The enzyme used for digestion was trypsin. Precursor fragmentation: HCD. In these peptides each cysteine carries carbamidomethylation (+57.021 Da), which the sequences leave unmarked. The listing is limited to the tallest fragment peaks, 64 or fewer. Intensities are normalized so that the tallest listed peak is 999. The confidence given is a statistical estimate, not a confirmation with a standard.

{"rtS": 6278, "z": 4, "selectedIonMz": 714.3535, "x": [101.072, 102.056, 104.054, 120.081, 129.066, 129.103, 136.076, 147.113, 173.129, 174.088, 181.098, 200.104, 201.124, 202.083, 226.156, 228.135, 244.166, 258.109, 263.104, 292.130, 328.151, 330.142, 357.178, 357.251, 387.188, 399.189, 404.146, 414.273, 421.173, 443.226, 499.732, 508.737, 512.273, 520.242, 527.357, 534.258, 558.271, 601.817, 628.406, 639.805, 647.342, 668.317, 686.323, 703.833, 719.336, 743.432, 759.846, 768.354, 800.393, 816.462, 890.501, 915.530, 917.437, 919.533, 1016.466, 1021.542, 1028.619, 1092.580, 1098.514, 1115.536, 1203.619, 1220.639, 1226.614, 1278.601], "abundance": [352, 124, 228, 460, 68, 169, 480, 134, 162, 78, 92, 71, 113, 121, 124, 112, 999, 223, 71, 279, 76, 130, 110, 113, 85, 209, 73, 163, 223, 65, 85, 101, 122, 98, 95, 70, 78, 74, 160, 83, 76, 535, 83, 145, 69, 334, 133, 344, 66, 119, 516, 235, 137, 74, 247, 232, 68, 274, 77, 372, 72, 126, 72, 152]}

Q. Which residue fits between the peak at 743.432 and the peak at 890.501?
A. With a residue mass of 147.068, phenylalanine (F) matches the gap of 147.069.

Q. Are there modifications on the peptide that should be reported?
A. No, there is none to report.

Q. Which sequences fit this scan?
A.
- NSQLDKNSEVYQEVQAMFDTLGIPK [confident]

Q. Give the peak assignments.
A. imm. Q (101.072), imm. E (102.056), imm. M (104.054), imm. F (120.081), y1-H2O (129.103), imm. Y (136.076), y1 (147.113), a2 (174.088), QA internal (200.104), b2 (202.083), y2-H2O (226.156), VQ internal (228.135), y2 (244.166), QE internal (258.109), FD internal (263.104), YQ internal (292.130), b3 (330.142), QLD internal (357.178), y3 (357.251), DTLG internal (387.188), y4 (414.273), YQE internal (421.173), b4 (443.226), b9-H2O 2+ (499.732), b9 2+ (508.737), EVYQ internal (520.242), y5 (527.357), b10 2+ (558.271), y11-H2O 2+ (601.817), y6 (628.406), b11 2+ (639.805), b12 2+ (703.833), y7 (743.432), b13-NH3 2+ (759.846), b13 2+ (768.354), b7 (800.393), y8 (890.501), b16 2+ (917.437), b9 (1016.466), y9 (1021.542), y10 (1092.580), b10-NH3 (1098.514), b10 (1115.536), y11-NH3 (1203.619), y11 (1220.639), b11 (1278.601)

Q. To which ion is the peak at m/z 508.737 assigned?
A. The m/z 508.737 peak is b9 2+, meaning the first 9 residues (NSQLDKNSE), charge 2+.

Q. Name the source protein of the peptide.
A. Protein FAM98B (FAM98B, Q52LJ0), residues 137 to 161.